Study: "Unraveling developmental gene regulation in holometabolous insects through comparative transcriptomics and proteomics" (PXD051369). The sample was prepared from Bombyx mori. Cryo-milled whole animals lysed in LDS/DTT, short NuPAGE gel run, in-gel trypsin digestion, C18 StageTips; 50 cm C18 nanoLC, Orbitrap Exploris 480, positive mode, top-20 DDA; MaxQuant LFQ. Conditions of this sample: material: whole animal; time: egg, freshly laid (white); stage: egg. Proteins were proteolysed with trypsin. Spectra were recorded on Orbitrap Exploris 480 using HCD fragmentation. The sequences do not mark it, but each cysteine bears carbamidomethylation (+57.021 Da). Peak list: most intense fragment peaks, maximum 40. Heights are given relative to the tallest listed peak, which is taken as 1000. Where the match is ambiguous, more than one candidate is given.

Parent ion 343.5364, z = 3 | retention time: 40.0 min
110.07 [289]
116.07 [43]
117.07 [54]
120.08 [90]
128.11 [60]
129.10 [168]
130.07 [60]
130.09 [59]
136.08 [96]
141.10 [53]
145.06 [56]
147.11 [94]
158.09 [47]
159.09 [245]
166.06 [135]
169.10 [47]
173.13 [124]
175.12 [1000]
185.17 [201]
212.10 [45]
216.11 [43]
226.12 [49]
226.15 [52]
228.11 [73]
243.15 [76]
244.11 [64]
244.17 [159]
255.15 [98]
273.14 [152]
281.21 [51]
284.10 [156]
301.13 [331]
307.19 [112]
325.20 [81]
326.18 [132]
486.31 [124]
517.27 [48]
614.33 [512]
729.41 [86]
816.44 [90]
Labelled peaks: [(147.11, "y1"), (244.17, "y2"), (486.31, "y4"), (729.41, "y6"), (816.44, "y7"), (129.10, "y1-H2O"), (130.09, "y1-NH3"), (226.15, "y2-H2O"), (185.17, "a2"), (159.09, "imm(W)")]
Match: VLSGWNKPK
Est. probability: 0.99
Modifications: none
Backbone bonds with an ion: 5 of 8
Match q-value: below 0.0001
Precursor neutral mass: 1027.587 Da
Residues the ladder does not order: V1-L2, G4-W5, N6-K7